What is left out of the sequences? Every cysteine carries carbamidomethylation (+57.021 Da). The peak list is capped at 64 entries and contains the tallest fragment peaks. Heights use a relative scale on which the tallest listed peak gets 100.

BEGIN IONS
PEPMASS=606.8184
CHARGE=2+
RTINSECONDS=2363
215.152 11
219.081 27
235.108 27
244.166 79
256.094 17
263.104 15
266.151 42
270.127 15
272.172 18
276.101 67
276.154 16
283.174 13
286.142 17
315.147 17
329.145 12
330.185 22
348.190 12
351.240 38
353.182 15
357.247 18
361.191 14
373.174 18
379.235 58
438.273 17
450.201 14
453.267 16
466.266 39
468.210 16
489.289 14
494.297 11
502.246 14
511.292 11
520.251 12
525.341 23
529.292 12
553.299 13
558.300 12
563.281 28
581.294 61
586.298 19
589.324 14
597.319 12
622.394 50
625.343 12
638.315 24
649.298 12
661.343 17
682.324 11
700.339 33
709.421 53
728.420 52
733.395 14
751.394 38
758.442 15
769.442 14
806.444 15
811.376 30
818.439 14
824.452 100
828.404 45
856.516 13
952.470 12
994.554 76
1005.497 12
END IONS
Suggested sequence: SMGLDSPPAIPK
Conf.: confident, 99%
Modified residues: none
Elemental formula: C53H89N13O17S
Theoretical neutral mass: 1211.6220 Da
Share of listed intensity explained: 41%
Backbone bonds with an ion: 8 of 11
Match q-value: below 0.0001
Observed mass: 1211.622 Da
Order not fixed by the main ion series: S1-M2, P8-A9, P11-K12
Ion assignments: 219.081 is b2, 244.166 is y2, 266.151 is internal PPA, 276.101 is b3, 286.142 is internal GLD, 353.182 is internal SPPA, 357.247 is y3, 373.174 is internal GLDS, 379.235 is internal PPAI, 525.341 is y5, 622.394 is y6, 709.421 is y7, 806.444 is y8-H2O, 824.452 is y8, 994.554 is y10

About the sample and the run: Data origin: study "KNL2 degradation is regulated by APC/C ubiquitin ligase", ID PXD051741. Species of origin: Arabidopsis thaliana. Recorded for this sample: extract: IgG bead affinity purification, in-gel tryptic digest. The proteins had been digested by trypsin. Run on maXis.